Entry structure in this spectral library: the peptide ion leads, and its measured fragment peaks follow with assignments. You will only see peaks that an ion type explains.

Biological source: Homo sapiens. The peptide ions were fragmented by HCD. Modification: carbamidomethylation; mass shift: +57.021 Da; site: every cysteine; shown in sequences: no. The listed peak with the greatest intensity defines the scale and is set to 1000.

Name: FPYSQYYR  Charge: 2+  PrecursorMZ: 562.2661
120.082(406) [imm F] 136.076(235) [imm Y] 175.120(133) [y1+] 217.135(249) [a2+]
233.129(410) [int. PY-CO] 245.130(195) [b2+] 261.124(125) [int. PY] 321.158(27) [y2-NH3+]
338.185(57) [y2+] 479.731(92) [y7-H2O++] 484.220(23) [y3-NH3+] 488.729(183) [y7++]
501.246(145) [y3+] 612.279(35) [y4-NH3+] 629.306(129) [y4+] 716.339(1000) [y5+]
861.392(30) [y6-H2O+] 879.405(840) [y6+] 976.459(194) [y7+]
Est. probability: 99%